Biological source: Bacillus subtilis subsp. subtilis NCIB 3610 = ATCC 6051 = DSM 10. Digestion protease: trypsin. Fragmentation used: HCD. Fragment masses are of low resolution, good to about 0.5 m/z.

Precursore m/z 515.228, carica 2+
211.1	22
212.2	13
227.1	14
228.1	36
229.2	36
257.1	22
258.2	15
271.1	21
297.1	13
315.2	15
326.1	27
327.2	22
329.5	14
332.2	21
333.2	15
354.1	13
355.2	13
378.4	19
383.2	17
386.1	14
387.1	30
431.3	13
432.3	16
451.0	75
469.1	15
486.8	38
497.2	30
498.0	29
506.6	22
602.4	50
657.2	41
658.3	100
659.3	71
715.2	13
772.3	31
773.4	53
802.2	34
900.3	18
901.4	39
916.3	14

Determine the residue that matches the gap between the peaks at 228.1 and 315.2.
Delta = 87.1; match: serine (S) (residue mass 87.0).

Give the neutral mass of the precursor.
(m/z − 1.00728) × 2 = 1028.441 Da.

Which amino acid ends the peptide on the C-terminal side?
Aspartate, written D.

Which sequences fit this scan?
1) LNSLSEDHD - 99%

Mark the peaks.
- y2, 271.1
- y3, 386.1
- y5, 602.4
- y6, 715.2
- y7, 802.2
- y8, 916.3
- b2, 228.1
- b3, 315.2
- b2-NH3, 211.1
- b3-H2O, 297.1
- b5-H2O or y4-H2O, 497.2

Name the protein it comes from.
Uncharacterized protein YqjU (yqjU, P54558), residues 44 to 52.

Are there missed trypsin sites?
Count: 0.

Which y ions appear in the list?
y2, y3, y5, y6, y7 and y8.